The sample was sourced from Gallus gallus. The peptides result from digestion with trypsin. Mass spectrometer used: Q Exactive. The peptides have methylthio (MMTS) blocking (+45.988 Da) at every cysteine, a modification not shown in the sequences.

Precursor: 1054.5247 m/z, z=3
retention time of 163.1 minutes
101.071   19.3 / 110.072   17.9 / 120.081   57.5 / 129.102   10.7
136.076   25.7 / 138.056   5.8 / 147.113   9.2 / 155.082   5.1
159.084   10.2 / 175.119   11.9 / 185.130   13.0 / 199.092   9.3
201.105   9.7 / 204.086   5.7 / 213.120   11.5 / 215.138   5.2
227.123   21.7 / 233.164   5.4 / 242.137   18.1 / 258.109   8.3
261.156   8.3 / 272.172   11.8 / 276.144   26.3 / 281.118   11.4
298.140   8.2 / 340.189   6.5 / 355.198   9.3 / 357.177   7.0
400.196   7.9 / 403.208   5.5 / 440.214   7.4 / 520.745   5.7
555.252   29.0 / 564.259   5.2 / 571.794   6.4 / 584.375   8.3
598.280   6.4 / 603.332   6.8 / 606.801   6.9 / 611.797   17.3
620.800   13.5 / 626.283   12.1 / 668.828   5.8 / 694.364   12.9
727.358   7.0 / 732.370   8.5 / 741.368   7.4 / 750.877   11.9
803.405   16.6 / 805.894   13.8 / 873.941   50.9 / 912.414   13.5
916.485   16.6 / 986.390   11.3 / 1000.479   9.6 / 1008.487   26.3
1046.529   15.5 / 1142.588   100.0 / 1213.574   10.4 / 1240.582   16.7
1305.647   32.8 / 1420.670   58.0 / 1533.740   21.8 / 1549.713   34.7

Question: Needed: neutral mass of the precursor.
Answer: First m/z − 1.00728, then × 3: 3160.552 Da.

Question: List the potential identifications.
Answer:
* QRDPETGQQSLLFQIDYPEIAESIMPR (prob. 0.99)

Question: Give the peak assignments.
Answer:
175.119	y1 +R
272.172	y2 +P
403.208	y3 +M
603.332	y5 +SI
732.370	y6 +E
803.405	y7 +A
916.485	y8 +I
1142.588	y10 +PE
571.794	y10^2+
1305.647	y11 +Y
1420.670	y12 +D
1533.740	y13 +I
400.196	b3 +QRD
626.283	b5 +PE
912.414	b8 +TGQ
520.745	b9^2+ +Q
564.259	b10^2+ +S
1240.582	b11 +L
620.800	b11^2+
750.877	b13^2+ +LF
555.252	b10-18^2+
611.797	b11-18^2+
668.828	b12-17^2+
805.894	b14-18^2+
101.071	a1
185.130	internal IA
357.177	internal QID
120.081	imm. F
136.076	imm. Y

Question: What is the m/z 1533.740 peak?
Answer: For m/z 1533.740, the assignment is y13: the last 13 residues (IDYPEIAESIMPR), charge 1+.